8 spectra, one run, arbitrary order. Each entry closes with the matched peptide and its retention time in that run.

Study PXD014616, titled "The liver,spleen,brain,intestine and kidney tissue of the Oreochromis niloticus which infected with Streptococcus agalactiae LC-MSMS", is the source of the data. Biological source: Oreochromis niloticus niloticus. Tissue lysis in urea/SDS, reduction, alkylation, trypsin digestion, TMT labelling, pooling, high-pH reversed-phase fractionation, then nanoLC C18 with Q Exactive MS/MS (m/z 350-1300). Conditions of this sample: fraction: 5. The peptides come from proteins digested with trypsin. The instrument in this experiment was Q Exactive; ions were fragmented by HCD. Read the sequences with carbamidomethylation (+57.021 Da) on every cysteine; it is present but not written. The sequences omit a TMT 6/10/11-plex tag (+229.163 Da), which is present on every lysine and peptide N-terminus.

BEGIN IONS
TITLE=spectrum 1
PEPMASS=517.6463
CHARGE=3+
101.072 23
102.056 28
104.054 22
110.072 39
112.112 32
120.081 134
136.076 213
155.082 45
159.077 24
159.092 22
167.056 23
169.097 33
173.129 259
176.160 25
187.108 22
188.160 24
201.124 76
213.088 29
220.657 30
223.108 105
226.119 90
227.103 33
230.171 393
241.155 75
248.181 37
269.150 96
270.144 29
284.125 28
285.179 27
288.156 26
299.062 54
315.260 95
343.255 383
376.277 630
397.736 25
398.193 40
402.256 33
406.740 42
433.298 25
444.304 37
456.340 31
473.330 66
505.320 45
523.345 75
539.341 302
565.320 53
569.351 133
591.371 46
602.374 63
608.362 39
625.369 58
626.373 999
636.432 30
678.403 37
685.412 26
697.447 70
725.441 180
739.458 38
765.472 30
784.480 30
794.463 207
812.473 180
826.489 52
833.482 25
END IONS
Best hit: LPEGVSISYK (0.99)
Annotation:
ion	m/z
b4	626.373
y1	376.277
tag ion	230.171
b1	343.255
y2	539.341
int SI-CO	173.129
imm(Y)	136.076
b6-H2O	794.463
b6	812.473
b5	725.441
b3	569.351
a1	315.260
int SI	201.124
a5	697.447
y5	826.489
b4-H2O	608.362
y4	739.458
int VS-H2O	169.097
int PE	227.103
a6	784.480
int SIS-H2O	270.144
imm(E)	102.056
int PEG	284.125
int SIS	288.156
int VS	187.108
Recorded at 60.9 min

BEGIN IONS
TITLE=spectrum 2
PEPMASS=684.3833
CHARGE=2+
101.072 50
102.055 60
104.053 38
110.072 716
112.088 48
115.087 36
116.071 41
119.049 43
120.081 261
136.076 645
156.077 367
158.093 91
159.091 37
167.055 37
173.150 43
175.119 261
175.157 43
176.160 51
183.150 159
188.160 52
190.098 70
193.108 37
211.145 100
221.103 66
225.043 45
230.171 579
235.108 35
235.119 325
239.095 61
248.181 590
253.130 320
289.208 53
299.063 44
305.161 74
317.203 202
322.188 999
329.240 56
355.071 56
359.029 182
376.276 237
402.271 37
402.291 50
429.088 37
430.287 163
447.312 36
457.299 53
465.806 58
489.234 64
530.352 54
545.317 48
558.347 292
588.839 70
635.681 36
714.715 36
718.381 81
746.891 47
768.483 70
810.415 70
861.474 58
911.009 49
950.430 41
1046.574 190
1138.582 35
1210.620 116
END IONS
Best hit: SIQPLYDFR (0.99)
Annotation:
ion	m/z
y2	322.188
imm(Y)	136.076
tag ion	230.171
b3	558.347
y1	175.119
imm(F)	120.081
b1	317.203
b7	1046.574
b2	430.287
y1-NH3	158.093
y2-NH3	305.161
b5	768.483
y6	810.415
int PLYD	489.234
a3	530.352
a1	289.208
imm(Q)	101.072
a2	402.291
imm(R-NH3)	112.088
Recorded at 63.2 min

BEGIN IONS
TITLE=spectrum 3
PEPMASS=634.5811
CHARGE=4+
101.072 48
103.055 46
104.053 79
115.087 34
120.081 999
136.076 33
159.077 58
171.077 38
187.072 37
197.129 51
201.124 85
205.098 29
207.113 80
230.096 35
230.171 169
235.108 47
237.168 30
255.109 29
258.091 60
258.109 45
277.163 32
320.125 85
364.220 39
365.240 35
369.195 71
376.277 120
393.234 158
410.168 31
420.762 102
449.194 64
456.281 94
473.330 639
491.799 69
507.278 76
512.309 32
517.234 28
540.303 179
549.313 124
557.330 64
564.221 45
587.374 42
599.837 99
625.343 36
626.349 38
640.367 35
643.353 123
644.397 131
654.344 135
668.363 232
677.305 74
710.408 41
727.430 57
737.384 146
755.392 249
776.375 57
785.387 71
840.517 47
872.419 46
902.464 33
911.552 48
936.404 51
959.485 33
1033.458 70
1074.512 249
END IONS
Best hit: YFQSFGDLSTNAAIM(+15.99)GNPK (0.99)
Annotation:
ion	m/z
imm(F)	120.081
y2	473.330
b7	1074.512
b4	755.392
b3	668.363
b2	540.303
tag ion	230.171
b1	393.234
b4-H2O	737.384
y4	644.397
y1	376.277
int FGD	320.125
int LS	201.124
int SF-CO	207.113
imm(M)	104.053
y5-CH4SO	727.430
y7-CH4SO	911.552
imm(Q)	101.072
int SF	235.108
y6-CH4SO	840.517
y3	587.374
a3	640.367
a1	365.240
b5	902.464
imm(Y)	136.076
b6	959.485
a2	512.309
y2^2+	237.168
int FG	205.098
Recorded at 65.9 min

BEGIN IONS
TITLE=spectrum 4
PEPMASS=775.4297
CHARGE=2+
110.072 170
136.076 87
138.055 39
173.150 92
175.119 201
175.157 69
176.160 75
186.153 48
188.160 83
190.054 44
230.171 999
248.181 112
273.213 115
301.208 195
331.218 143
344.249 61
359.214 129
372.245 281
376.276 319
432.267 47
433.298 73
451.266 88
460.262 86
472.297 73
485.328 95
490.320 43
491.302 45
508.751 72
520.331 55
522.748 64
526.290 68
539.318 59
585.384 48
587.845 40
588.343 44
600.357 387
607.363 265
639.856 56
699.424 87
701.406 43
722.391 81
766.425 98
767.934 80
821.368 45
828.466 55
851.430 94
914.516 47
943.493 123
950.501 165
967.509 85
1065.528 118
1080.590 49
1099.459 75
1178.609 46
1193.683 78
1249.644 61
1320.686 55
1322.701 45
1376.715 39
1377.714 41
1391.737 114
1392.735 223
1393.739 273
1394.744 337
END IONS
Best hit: AAIDVEDSSGK (0.99)
Annotation:
ion	m/z
tag ion	230.171
b4	600.357
y1	376.276
b2	372.245
y4	607.363
b1	301.208
y7	950.501
b7	943.493
y8	1065.528
a1	273.213
parent-H2O^2+	766.425
b3	485.328
y6	851.430
b5	699.424
y5	722.391
y2	433.298
a2	344.249
y10	1249.644
b6	828.466
y3	520.331
y9	1178.609
Recorded at 41.4 min

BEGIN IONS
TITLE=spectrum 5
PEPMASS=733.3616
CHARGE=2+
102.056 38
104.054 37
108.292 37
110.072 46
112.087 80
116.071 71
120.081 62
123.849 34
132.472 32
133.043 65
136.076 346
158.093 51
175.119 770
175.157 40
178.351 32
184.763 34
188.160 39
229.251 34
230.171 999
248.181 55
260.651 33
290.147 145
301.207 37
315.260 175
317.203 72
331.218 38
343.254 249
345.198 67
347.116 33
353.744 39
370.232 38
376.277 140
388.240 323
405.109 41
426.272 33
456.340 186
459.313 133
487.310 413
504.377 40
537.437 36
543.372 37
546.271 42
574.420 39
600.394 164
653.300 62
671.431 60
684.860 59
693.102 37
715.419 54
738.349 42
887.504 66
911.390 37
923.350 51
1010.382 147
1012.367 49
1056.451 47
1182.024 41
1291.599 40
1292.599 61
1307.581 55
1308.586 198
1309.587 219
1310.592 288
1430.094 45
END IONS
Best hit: LLSQSECEDR (0.99)
Annotation:
ion	m/z
tag ion	230.171
y1	175.119
b1	343.254
b2	456.340
a1	315.260
y8	1010.382
y2	290.147
imm(R-NH3)	112.087
b6	887.504
imm(C(cam))	133.043
b9 13C	1292.599
b4	671.431
y7	923.350
y1-NH3	158.093
int CED	405.109
b9	1291.599
imm(E)	102.056
b3	543.372
Recorded at 35.9 min

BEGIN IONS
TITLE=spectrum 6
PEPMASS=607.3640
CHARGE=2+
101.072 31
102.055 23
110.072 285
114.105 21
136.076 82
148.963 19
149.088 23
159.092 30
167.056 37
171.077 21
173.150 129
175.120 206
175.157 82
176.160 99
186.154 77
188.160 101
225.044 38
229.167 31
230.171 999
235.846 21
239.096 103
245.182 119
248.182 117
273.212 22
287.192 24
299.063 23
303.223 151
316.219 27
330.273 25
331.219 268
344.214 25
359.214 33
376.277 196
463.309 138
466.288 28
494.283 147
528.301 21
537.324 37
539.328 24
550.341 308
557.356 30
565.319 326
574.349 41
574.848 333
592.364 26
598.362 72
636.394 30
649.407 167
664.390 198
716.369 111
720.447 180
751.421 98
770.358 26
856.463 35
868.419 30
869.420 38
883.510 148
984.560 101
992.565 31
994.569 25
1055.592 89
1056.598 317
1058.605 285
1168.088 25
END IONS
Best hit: TYAVSSK (0.99)
Annotation:
ion	m/z
tag ion	230.171
b3	565.319
y3	550.341
b1	331.219
b4	664.390
y1	376.277
y5	720.447
y4	649.407
a1	303.223
y6	883.510
b2	494.283
y2	463.309
b5	751.421
imm(Y)	136.076
parent-H2O^2+	598.362
a3	537.324
a4	636.394
a2	466.288
Recorded at 30.8 min

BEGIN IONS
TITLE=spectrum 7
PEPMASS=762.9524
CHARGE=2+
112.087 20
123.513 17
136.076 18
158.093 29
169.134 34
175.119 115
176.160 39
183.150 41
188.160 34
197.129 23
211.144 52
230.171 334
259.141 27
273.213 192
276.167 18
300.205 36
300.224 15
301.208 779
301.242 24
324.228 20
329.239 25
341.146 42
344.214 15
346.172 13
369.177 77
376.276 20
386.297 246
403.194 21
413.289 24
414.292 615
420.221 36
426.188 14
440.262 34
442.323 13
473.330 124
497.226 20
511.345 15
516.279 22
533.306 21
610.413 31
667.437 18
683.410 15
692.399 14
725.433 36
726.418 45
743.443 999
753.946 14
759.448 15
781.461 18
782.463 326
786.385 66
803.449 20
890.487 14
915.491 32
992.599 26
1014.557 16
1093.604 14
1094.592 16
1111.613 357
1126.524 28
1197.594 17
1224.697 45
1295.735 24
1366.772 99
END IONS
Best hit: AIPVGDPLLGSTR (0.99)
Annotation:
ion	m/z
y7	743.443
b1	301.208
b2	414.292
y11	1111.613
tag ion	230.171
b6	782.463
a2	386.297
a1	273.213
y1	175.119
int PVGD	369.177
int IP	211.144
y12	1224.697
y7-NH3	726.418
int IP-CO	183.150
y7-H2O	725.433
y4	420.221
int PV-CO	169.134
y9	915.491
b4	610.413
y1-NH3	158.093
y2-NH3	259.141
b8	992.599
int PV	197.129
y5-NH3	516.279
y4-NH3	403.194
y5	533.306
int PLL	324.228
imm(R-NH3)	112.087
b5	667.437
y2	276.167
y10	1014.557
y11-NH3	1094.592
b3	511.345
parent-H2O^2+	753.946
y11-H2O	1093.604
y3-NH3	346.172
Recorded at 62.9 min

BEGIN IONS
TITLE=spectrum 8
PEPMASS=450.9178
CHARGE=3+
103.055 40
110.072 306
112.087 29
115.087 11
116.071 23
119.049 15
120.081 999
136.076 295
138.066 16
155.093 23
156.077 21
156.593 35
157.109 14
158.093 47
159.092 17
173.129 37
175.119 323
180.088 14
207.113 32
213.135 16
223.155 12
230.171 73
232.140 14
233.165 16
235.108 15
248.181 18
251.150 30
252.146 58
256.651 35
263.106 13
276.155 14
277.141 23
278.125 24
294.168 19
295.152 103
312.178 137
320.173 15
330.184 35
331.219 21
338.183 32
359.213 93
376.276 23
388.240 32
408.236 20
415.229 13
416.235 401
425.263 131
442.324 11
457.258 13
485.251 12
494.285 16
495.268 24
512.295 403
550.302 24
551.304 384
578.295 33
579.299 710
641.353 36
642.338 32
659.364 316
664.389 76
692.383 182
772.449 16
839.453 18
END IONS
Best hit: EGYIFSLHR (0.99)
Annotation:
ion	m/z
imm(F)	120.081
b3	579.299
y4	512.295
b2	416.235
a3	551.304
y1	175.119
y5	659.364
imm(H)	110.072
imm(Y)	136.076
b4	692.383
y2	312.178
y3	425.263
y2-NH3	295.152
b1	359.213
a4	664.389
tag ion	230.171
y1-NH3	158.093
y5-H2O	641.353
y2^2+	156.593
y5^2+	330.184
y4^2+	256.651
int SLH	338.183
a2	388.240
y5-NH3	642.338
int FS-CO	207.113
int LH	251.150
imm(R-NH3)	112.087
y4-NH3	495.268
a1	331.219
y3-NH3	408.236
y2-H2O	294.168
b5	839.453
y3^2+	213.135
y6	772.449
y4-H2O	494.285
int SLH-H2O	320.173
int FS	235.108
y1-H2O	157.109
int LH-CO	223.155
int FSLH	485.251
Recorded at 50.1 min